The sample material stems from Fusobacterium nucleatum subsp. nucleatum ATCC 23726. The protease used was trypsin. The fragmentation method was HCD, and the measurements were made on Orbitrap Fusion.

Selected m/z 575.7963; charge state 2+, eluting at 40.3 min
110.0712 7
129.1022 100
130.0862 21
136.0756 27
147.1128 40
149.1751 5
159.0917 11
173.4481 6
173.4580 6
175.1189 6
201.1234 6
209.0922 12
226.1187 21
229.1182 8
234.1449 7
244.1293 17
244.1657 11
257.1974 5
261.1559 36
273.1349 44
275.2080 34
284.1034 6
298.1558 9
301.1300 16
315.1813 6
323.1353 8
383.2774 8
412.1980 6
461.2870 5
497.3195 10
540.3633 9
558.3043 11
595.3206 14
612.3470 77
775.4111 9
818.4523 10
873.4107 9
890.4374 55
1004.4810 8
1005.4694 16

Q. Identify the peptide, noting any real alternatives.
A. RLLNDYDNK (0.99)

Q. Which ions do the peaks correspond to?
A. 129.10 -> y1-H2O+, 130.09 -> y1-NH3+, 136.08 -> immonium Y, 147.11 -> y1+, 244.13 -> y2-NH3+, 261.16 -> y2+, 383.28 -> b3+, 497.32 -> b4+, 595.32 -> b5-NH3+, 612.35 -> b5+, 775.41 -> b6+, 873.41 -> b7-NH3+, 890.44 -> b7+, 1004.48 -> b8+

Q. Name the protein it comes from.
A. Transcription termination factor Rho (rho, Q8RG42), residues 375 to 383.